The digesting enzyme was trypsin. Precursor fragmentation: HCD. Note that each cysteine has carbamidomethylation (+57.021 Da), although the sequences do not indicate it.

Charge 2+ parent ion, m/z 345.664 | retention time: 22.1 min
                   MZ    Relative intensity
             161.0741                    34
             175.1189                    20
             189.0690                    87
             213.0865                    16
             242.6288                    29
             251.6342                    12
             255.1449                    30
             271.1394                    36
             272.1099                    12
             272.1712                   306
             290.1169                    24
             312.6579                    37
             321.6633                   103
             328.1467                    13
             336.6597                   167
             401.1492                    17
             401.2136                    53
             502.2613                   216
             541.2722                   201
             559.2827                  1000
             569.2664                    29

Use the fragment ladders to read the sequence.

Precursor neutral mass is 689.313 Da (m/z 345.664, charge state 2+).

Reading the y ions from the C-terminus, with water plus a proton (19.018) as the start:
y1 175.1189: +156.1011 = R
y2 272.1712: +97.0523 = P
y3 401.2136: +129.0424 = E
y4 502.2613: +101.0477 = T
y5 559.2827: +57.0214 = G
From: last y ion; to: whole peptide (MH+); difference: 131.04 = M

b fragments, read from the N-terminus, starting with one proton (1.007):
b2 189.0690: +188.0617 = a gap, perhaps G + M, or S + T
b3 290.1169: +101.0479 = T
Last b ion to whole peptide (MH+, less water): 382.19 = an unread stretch

The sequence assigned to this spectrum is MGTEPR, and its computed mass is 689.317 Da.

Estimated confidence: 0.99
Peak annotations: 161.0741: a2, 175.1189: y1, 189.0690: b2, 242.6288: y4-H2O²⁺, 251.6342: y4²⁺, 255.1449: y2-NH3, 271.1394: y5-H2O²⁺, 272.1712: y2, 290.1169: b3, 336.6597: precursor-H2O²⁺, 401.1492: b4-H2O, 401.2136: y3, 502.2613: y4, 541.2722: y5-H2O, 559.2827: y5